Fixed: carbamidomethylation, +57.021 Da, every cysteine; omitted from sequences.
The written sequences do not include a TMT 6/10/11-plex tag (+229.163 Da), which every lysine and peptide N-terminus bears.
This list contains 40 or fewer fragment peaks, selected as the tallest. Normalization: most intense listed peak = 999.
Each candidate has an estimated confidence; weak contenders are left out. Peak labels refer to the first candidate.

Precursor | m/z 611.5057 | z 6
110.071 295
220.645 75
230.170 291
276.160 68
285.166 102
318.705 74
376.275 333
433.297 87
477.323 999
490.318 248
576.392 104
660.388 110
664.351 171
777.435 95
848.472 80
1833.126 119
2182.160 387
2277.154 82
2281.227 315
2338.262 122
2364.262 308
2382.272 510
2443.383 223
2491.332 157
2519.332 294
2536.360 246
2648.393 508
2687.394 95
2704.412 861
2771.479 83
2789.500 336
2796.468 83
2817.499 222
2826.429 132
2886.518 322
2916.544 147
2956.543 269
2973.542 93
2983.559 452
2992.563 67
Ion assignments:
y1: 376.275
y2: 477.323
y3: 576.392
b12: 2182.160
b13: 2281.227
b14: 2382.272
b15: 2519.332
b17: 2704.412
b18: 2817.499
b14-H2O: 2364.262
b17-NH3: 2687.394
b19-H2O: 2886.518
b20-H2O: 2973.542
a15: 2491.332
a18: 2789.500
immonium H: 110.071
whole tag: 230.170
Candidate: ADYEKHKVYACEVTHQGLSSPVTK (fairly high)
Chemical formula: C152[13C]16H267N37[15N]4O47S; Intensity explained: 62%; Backbone bonds with an ion: 9 of 23; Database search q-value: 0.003

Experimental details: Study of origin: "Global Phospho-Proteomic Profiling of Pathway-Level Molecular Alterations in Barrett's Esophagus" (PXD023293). The origin of the sample is Homo sapiens. The sample: material: esophageal biopsy; multiplexed: Barrett's esophagus, paired adjacent normal and non-Barrett's control biopsies. Protease for the digest: trypsin. Measured on Q Exactive HF-X. Processing: isotope clusters collapsed and converted to charge 1; other peaks left as measured.